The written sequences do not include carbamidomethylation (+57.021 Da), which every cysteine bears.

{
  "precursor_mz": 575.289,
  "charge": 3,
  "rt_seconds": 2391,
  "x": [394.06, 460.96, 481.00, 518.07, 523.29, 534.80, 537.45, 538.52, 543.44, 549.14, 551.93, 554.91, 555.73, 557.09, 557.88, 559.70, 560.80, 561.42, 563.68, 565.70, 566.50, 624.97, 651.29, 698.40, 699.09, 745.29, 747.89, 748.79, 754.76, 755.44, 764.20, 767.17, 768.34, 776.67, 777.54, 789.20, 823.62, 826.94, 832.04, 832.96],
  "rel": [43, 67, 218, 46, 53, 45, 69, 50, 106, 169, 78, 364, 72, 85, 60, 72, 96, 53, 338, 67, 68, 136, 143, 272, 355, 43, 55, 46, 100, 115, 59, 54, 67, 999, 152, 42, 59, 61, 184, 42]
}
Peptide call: ATGVFYALDLGGTNFR + a sodium ion in place of a proton (+21.982 Da) (site open), 0.90
Precursor neutral mass: 1722.845 Da
Labelled peaks: {"776.67": "y14^2", "698.40": "y12^2", "481.00": "b9^2", "651.29": "y6", "624.97": "y11^2", "543.44": "y10^2", "826.94": "y15^2", "823.62": "b8", "747.89": "y13^2"}

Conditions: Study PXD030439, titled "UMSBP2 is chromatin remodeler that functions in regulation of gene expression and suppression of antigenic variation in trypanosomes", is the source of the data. This one is from Trypanosoma brucei. Recorded for this sample: material: cell lysate; treatment: affinity pull-down with TbUMSBP2 bait; extract: high-salt eluate, SDS-PAGE gel band, tryptic digest. Enzyme used for proteolysis: trypsin. The mass spectrometer used was LTQ Orbitrap, with CID as the fragmentation method. Fragments were measured at unit resolution, so match them within 0.5 m/z.